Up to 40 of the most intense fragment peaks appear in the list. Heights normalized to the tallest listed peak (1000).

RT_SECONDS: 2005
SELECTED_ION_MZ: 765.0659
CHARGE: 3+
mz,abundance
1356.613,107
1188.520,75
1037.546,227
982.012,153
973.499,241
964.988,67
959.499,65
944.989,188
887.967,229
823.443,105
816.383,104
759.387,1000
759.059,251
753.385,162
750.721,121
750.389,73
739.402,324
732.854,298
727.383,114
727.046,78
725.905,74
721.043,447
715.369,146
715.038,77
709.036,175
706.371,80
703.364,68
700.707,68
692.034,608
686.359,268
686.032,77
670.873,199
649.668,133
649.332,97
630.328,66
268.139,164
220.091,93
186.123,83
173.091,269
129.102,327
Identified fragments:
ion	m/z
y2	220.09
y8	816.38
b2	268.14
b11^2	670.87
b12^2	739.40
b14^2	823.44
b15^2	887.97
b16^2	944.99
b17^2	973.50
b18^2	1037.55
b17-NH3^2	964.99
parent-H2O^3	759.06
parent-NH3^3	759.39
int(GK)	186.12
Peptide candidates:
* (pyro)-QRTPKIQVYSRHPAENGKSN: 90%
Calculated monoisotopic mass: 2292.1723 Da | Error: +1.5 ppm | Explained intensity: 44% | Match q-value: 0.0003 | Organism: Homo sapiens

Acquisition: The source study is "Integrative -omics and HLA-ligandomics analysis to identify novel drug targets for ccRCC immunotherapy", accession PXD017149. Origin (species): Homo sapiens. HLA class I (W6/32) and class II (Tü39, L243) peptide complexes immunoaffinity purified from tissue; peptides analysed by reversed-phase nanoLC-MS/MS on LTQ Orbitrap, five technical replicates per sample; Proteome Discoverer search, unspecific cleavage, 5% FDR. Sample conditions: material: tumor tissue; clinical group: clear cell renal cell carcinoma; extract: HLA class II peptides (Tü39 and L243 immunoprecipitation). Note that the peptides were measured with no protease digestion. MS2 spectra: HCD, acquired on LTQ Orbitrap.